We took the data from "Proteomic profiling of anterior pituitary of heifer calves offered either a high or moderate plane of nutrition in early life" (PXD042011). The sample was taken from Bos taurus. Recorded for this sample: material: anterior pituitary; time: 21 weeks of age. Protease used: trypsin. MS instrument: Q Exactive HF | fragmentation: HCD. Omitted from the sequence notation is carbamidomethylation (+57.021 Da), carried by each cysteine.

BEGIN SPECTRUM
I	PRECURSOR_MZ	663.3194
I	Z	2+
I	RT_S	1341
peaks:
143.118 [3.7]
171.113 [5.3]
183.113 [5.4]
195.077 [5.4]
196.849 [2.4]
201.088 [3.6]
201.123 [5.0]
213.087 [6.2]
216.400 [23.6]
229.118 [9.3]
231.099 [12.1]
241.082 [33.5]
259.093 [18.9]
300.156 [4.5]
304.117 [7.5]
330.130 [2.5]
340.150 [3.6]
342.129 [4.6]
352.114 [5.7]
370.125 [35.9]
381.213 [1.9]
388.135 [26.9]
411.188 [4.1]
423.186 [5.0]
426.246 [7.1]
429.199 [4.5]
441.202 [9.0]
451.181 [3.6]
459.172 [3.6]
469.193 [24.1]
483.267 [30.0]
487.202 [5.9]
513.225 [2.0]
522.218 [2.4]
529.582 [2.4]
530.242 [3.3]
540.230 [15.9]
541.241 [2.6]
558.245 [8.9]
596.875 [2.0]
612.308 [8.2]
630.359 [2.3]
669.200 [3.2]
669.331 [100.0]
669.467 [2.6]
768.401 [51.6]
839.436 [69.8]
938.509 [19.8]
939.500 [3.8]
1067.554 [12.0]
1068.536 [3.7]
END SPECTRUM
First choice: EEEVAVGEGPGPR (99%)
Mods: none; Calculated mass: 1324.6259 Da; Precursor mass error: -1.3 ppm; Intensity explained: 81%; Cleavages seen: 8 of 12; Observed mass: 1324.624 Da
Peak identities: 426.246 (y4), 483.267 (y5), 612.308 (y6), 669.331 (y7), 768.401 (y8), 839.436 (y9), 938.509 (y10), 1067.554 (y11), 259.093 (b2), 388.135 (b3), 487.202 (b4), 558.245 (b5), 241.082 (b2-H2O), 370.125 (b3-H2O), 469.193 (b4-H2O), 540.230 (b5-H2O), 231.099 (a2), 530.242 (a5), 143.118 (int(VA-CO)), 171.113 (int(VA)), 201.123 (int(EV-CO)), 229.118 (int(EV)), 300.156 (int(EVA)), 429.199 (int(EEVA))